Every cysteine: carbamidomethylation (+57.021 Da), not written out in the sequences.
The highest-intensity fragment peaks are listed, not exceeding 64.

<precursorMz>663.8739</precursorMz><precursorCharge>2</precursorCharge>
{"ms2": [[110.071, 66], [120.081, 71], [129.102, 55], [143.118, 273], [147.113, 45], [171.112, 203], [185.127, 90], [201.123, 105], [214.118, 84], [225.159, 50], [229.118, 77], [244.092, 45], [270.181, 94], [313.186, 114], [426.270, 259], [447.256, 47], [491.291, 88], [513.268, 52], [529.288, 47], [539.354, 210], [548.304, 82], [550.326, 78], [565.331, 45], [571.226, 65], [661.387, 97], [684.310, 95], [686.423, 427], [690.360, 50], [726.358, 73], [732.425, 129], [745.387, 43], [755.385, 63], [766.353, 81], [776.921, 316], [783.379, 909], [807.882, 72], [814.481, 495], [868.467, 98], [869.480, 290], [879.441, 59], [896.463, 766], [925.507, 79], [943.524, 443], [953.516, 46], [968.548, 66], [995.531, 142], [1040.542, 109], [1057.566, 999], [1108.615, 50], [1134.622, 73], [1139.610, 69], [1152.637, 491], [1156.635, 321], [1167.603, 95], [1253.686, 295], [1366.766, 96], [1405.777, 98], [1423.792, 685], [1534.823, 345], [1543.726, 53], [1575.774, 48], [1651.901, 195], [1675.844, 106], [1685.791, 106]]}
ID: GIVNEQFLLQR(+10.01)
Assignment confidence: 0.99
Chemical formula: C53[13C]6H97N13[15N]4O17; Calculated mass: 1325.7331 Da; Precursor mass error: +0.1 ppm; Intensity explained: 38%; Bonds covered: 9 of 10; Protein match: Very long-chain specific acyl-CoA dehydrogenase, mitochondrial (ACADVL, P49748); Location: 557-567; Measured neutral mass: 1325.733 Da; Order not fixed by the main ion series: G1-I2
Peak assignments:
185.127: y_1
313.186: y_2
426.270: y_3
539.354: y_4
686.423: y_5
814.481: y_6
943.524: y_7
1057.566: y_8
529.288: y_8++
1156.635: y_9
171.112: b_2
270.181: b_3
513.268: b_5
925.507: y_7-H2O
1040.542: y_8-NH3
1139.610: y_9-NH3
143.118: a_2
120.081: Imm-F

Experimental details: Taxon: Homo sapiens. Jurkat-PD-1-OST cells mixed with SILAC heavy (Lys8/Arg10) Raji cells plus SEE, lysed in n-dodecyl-β-maltoside, Strep-Tactin affinity purification, trypsin digestion; Orbitrap Fusion Lumos HCD data-dependent acquisition. The peptides result from digestion with trypsin. Data were collected on Orbitrap Fusion Lumos. These are deconvoluted peaks, so an ion of higher charge, the precursor included, can appear at its 1+ m/z.